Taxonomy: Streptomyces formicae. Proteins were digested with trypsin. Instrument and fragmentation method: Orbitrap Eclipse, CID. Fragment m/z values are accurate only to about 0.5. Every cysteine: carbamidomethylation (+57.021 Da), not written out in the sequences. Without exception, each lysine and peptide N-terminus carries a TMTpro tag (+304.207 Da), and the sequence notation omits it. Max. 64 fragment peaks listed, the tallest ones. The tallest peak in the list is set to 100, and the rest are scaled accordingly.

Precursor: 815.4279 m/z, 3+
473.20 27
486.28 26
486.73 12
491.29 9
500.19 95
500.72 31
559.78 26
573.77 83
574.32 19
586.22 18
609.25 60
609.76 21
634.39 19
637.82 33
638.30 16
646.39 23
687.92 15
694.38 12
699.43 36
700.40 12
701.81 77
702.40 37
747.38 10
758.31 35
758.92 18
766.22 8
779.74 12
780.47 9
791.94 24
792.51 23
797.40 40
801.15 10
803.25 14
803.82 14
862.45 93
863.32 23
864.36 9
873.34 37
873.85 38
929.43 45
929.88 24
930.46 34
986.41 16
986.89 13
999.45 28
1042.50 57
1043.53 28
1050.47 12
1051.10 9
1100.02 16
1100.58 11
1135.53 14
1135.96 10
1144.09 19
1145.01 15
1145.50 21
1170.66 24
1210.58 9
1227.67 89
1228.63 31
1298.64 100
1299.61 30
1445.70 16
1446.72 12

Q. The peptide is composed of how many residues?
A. 20 residues.

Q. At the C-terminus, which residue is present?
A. Arginine, symbol R.

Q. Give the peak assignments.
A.
- 473.20: y5
- 500.19: b6++
- 573.77: b7++
- 586.22: y6
- 609.25: b8++
- 634.39: b3
- 637.82: b9++
- 699.43: y7
- 700.40: y7 isotope
- 701.81: b10++
- 747.38: b4
- 758.31: b11++
- 791.94: y15++
- 797.40: y8-NH3
- 862.45: b5
- 863.32: b5 isotope
- 873.85: b13++
- 929.43: y9
- 929.88: b14++
- 986.41: b15++
- 999.45: b6
- 1042.50: y10
- 1043.53: y10 isotope
- 1050.47: b17++
- 1100.02: b18++
- 1135.53: b19++
- 1170.66: y11
- 1210.58: y12-NH3
- 1227.67: y12
- 1228.63: y12 isotope
- 1298.64: y13
- 1299.61: y13 isotope
- 1445.70: y14
- 1446.72: y14 isotope

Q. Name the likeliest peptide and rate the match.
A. {"AEELDHFAGQLDDIIGAVAR": "near certain"}

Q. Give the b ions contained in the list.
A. b3, b4, b5, b6, b7, b8, b9, b10, b11, b13, b14, b15, b17, b18 and b19.

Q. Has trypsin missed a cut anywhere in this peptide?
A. There are none.

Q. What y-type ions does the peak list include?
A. y5, y6, y7, y9, y10, y11, y12, y13, y14 and y15.

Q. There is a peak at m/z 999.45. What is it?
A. The peak at m/z 999.45 belongs to b6, i.e. the first 6 residues (AEELDH), charge 1+.